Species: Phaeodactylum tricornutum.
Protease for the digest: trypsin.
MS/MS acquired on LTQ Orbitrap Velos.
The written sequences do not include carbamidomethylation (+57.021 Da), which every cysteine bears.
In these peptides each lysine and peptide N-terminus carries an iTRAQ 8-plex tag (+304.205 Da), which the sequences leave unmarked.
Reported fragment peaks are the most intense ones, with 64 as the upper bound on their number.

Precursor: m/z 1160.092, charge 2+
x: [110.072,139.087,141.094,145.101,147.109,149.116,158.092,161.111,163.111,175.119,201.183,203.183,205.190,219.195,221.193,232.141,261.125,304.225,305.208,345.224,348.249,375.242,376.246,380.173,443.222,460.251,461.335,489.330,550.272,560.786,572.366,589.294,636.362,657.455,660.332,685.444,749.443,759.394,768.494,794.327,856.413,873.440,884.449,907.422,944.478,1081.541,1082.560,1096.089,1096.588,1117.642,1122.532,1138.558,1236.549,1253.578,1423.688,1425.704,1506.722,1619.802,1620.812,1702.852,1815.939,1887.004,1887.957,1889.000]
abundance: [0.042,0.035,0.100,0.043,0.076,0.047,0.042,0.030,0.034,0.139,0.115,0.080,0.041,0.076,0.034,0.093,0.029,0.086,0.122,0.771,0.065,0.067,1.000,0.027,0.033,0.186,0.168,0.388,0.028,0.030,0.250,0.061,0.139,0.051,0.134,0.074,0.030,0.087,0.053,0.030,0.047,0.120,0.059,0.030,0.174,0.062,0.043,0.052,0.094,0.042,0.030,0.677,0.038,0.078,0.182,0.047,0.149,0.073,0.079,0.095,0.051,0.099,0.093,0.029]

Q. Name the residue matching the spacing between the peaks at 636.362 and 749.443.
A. Gap 113.081: leucine or isoleucine (L/I), residue mass 113.084.

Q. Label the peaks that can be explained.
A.
  175.119 y1 +R
  232.141 y2 +G
  345.224 y3 +I
  460.251 y4 +D
  589.294 y5 +E
  660.332 y6 +A
  759.394 y7 +V
  873.440 y8 +N
  944.478 y9 +A
  1081.541 y10 +H
  1138.558 y11 +G
  1253.578 y12 +D
  1423.688 y14 +GL
  376.246 b1 +A
  489.330 b2 +I
  636.362 b3 +M[+15.9949]
  749.443 b4 +L
  158.092 y1-NH3
  443.222 y4-NH3
  856.413 y8-NH3
  560.786 y11-H2O++
  1236.549 y12-NH3
  1506.722 y15-CH4SO
  1619.802 y16-CH4SO
  907.422 y17-NH3++
  572.366 b3-CH4SO
  348.249 a1
  461.335 a2
  261.125 internal-IM[+15.9949]
  110.072 Imm-H
  1620.812 y16-CH4SO 13C

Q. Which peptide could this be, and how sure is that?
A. AIM[+15.9949]LM[+15.9949]GLDGHANVAEDIGR [99%]

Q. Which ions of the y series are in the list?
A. y1, y2, y3, y4, y5, y6, y7, y8, y9, y10, y11, y12 and y14.

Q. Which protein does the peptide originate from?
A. mitochondrial processing peptidase (PHATRDRAFT_20787, B7G150), residues 390 to 408.

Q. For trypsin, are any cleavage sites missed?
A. There are none.